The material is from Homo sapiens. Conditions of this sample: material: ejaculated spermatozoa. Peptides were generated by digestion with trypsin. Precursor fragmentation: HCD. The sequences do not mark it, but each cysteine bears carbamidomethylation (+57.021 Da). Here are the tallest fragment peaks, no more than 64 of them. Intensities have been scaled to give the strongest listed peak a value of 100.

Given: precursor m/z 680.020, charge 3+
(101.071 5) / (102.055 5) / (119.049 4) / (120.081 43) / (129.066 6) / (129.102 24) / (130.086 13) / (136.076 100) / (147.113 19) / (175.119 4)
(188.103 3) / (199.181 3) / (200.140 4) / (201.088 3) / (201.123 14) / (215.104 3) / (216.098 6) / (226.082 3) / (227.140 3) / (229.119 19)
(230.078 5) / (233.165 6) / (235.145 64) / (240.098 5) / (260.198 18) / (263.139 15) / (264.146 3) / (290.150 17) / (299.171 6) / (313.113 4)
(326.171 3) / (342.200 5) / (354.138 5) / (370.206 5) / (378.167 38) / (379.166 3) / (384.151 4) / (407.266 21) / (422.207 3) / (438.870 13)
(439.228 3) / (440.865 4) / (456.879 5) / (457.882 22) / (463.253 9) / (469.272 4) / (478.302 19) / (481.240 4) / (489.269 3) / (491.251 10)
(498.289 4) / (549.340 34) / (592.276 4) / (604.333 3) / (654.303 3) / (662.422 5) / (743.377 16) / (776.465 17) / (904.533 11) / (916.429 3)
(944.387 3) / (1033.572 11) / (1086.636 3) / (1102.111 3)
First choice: YVDLLDNTAEQNIAAFLK
Certainty: 99%
PTMs: none
Elemental formula: C92H144N22O30
Calculated mass: 2037.0419 Da
Bond coverage: 13 of 17
Protein: Dynein axonemal heavy chain 3 (DNAH3, Q8TD57)
Protein's organism: Homo sapiens
Observed mass: 2037.038 Da
Order not fixed by the main ion series: Y1-V2, D6-A9
What each peak is: 147.113 [y1], 260.198 [y2], 407.266 [y3], 478.302 [y4], 549.340 [y5], 662.422 [y6], 776.465 [y7], 904.533 [y8], 1033.572 [y9], 263.139 [b2], 378.167 [b3], 491.251 [b4], 604.333 [b5], 129.102 [y1-18], 130.086 [y1-17], 916.429 [b8-18], 235.145 [a2], 463.253 [a4], 188.103 [internal-NT-28], 201.088 [internal-AE], 201.123 [internal-DL-28], 215.104 [internal-VD], 216.098 [internal-NT], 229.119 [internal-DL], 230.078 [internal-DN], 290.150 [internal-AAF], 299.171 [internal-NIA], 342.200 [internal-DLL], 370.206 [internal-NIAA], 101.071 [imm Q], 102.055 [imm E], 120.081 [imm F], 136.076 [imm Y]